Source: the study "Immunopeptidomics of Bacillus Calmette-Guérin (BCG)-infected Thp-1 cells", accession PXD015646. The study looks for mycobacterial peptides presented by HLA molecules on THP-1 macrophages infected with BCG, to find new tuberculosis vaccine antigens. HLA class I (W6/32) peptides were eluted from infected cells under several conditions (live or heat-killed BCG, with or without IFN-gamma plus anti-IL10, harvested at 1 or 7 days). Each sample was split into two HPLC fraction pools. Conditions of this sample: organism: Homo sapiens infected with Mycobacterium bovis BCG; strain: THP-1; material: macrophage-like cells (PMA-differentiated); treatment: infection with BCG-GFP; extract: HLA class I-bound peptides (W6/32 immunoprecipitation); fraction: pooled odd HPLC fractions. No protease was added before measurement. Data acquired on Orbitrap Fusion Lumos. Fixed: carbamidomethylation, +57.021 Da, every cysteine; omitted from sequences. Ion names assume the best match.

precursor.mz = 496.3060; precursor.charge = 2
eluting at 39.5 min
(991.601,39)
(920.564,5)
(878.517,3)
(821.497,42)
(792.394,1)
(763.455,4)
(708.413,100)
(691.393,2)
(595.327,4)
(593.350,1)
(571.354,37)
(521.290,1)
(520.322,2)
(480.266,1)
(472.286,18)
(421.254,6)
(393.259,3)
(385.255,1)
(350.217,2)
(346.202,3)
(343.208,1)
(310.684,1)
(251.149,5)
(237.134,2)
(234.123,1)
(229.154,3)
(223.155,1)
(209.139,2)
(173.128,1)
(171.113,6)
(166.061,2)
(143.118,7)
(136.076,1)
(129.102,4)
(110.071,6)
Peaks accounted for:
229.154 y2 +IP
385.255 y3 +R
571.354 y5 +SV
708.413 y6 +H
821.497 y7 +L
920.564 y8 +V
171.113 b2 +AV
421.254 b4 +LH
763.455 b7 +SVR
691.393 y6-NH3
143.118 a2
393.259 a4
991.601 parent
223.155 int(LH-CO)
251.149 int(LH)
343.208 int(SVR)
350.217 int(VLH)
480.266 int(HSVR)
110.071 immonium H
Sequence: AVLHSVRIP
Assignment confidence: 70%
Other possibilities: AVLHVSRIP - 25%
The peaks leave doubt about the order of one residue pair.